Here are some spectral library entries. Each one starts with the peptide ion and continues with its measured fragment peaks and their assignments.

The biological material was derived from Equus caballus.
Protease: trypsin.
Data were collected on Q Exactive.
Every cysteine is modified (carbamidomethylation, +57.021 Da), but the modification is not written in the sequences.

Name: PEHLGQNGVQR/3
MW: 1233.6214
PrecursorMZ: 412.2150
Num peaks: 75
130.09 31
130.10 6
136.08 13
138.07 14
141.07 7
147.11 25
152.08 7
154.06 13
156.08 9
157.10 9 internal-GV
157.11 7 y1-H2O
158.09 17 y1-NH3
166.06 12
171.11 7 internal-LG
175.12 98 y1
176.08 7
178.13 11
181.06 7
185.17 7
186.09 10 internal-GQ
199.11 12 a2
209.09 18 b2-H2O
220.34 11
221.10 25
223.16 30 internal-HL-CO
226.08 9
226.12 17
227.10 15 b2
234.12 7
239.11 4 internal-EH-CO
249.10 54 internal-EH-H2O
251.15 40 internal-HL
252.10 10
258.14 6
267.11 44 internal-EH
268.14 15
269.12 16
271.14 6 internal-NGV
277.09 11
283.10 9
286.15 51 y2-NH3
295.10 24
303.18 100 y2
303.21 8
336.17 10 a3
337.15 21
346.15 14 b3-H2O
361.20 7
361.81 10
362.18 10 internal-EHL-H2O
364.16 92 b3
373.21 8
380.19 9 internal-EHL
394.17 10
402.25 24 y3
408.19 25
436.23 8 internal-HLGQ
449.25 6 a4
459.27 65 y4
465.21 11
469.25 12
477.25 13 b4
506.27 7 a5
534.27 16 b5
538.27 7
556.28 17 y5-NH3
573.31 41 y5
584.28 6
662.33 8 b6
667.31 12
684.34 11 y6-NH3
724.34 14
741.37 19 y7-NH3
758.39 8 y7
854.45 6 y8-NH3
Confidence: secure, 99%

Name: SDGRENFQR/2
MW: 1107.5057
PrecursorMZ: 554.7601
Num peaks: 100
130.10 3
131.08 4
140.08 5
145.06 2 internal-DG-CO
154.06 5
155.08 3
157.06 21
157.11 3 y1-H2O
158.09 17 y1-NH3
165.10 2
169.13 2
171.09 1
172.11 5
173.06 2 internal-DG
175.07 16 a2
175.12 71 y1
180.08 1
197.10 16
203.07 18 b2
214.13 6 internal-GR
224.10 2
225.13 2
226.08 2 internal-EN-H2O
226.12 4
227.10 4
234.12 2
241.13 2
244.09 2 internal-EN
251.11 3
252.10 4
260.09 2 b3
266.12 2
268.14 5
269.12 11
276.13 3 internal-FQ
286.15 11 y2-NH3
294.12 2
303.18 13 y2
312.13 4
315.18 3
326.15 3
343.17 3 internal-GRE
360.20 3
373.15 2
381.15 3
388.19 2
399.16 5 b4-NH3
415.21 1
425.22 1 y6^2
429.22 1
440.19 2
450.25 14 y3
457.22 8 internal-GREN
506.24 2
517.24 4
528.20 2 b5-NH3
530.24 2
547.26 8 y4-NH3
562.26 2
564.29 25 y4
575.26 1
576.29 8
587.26 2
604.28 9
621.31 4
624.24 2
631.28 3 a6
641.26 2 b6-H2O
642.25 4 b6-NH3
658.30 2
659.27 17 b6
675.32 8 y5-H2O
693.33 36 y5
703.32 3
704.35 7
732.34 12
750.35 6
761.32 2
778.35 19 a7
789.32 2 b7-NH3
806.34 13 b7
823.37 4
831.37 11
832.41 4 y6-NH3
846.42 2
865.43 3
871.42 2
872.40 4
889.43 20 y7-NH3
906.41 7 a8
906.45 100 y7
917.37 2 b8-NH3
934.40 10 b8
951.43 2
952.41 6
999.48 2
1004.45 3 y8-NH3
1089.46 4
1090.50 2
1091.49 4
Confidence: secure, 99%